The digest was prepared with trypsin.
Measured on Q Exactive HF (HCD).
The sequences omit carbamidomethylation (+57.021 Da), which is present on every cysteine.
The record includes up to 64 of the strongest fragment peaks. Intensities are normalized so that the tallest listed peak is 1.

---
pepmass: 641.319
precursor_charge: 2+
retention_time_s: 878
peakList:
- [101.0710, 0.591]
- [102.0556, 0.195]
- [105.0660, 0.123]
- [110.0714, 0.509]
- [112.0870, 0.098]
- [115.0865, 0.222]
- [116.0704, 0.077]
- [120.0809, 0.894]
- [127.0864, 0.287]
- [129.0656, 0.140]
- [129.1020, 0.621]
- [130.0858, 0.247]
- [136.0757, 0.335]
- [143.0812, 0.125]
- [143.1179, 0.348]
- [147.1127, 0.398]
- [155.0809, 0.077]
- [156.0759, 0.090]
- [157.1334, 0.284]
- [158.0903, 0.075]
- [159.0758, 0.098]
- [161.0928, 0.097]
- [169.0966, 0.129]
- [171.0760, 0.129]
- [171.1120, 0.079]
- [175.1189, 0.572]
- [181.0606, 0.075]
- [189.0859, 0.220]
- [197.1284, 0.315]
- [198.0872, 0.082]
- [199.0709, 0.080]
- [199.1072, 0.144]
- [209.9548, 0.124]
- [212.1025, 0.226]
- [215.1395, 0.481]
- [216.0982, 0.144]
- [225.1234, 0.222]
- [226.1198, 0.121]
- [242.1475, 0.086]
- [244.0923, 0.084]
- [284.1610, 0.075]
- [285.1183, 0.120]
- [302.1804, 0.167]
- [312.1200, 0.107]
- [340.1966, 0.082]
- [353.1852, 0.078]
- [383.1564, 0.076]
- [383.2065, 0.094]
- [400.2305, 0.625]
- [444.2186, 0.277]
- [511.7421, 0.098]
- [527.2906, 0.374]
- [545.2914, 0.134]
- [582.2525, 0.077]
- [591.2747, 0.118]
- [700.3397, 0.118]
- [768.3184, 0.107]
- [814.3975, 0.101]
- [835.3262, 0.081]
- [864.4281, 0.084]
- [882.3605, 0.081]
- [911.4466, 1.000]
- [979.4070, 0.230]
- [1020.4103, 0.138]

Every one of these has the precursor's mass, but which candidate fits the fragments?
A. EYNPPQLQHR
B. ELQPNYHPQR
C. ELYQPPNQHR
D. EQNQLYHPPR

The answer is B, ELQPNYHPQR.

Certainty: 98%
Annotation: 101.0710 is imm. Q | 102.0556 is a1 | 110.0714 is imm. H | 112.0870 is imm. R-NH3 | 136.0757 is imm. Y | 158.0903 is y1-NH3 | 175.1189 is y1 | 215.1395 is a2 | 225.1234 is b2-H2O | 353.1852 is b3-H2O | 383.2065 is y3-NH3 | 400.2305 is y3 | 511.7421 is y8-NH3++ | 814.3975 is y6 | 911.4466 is y7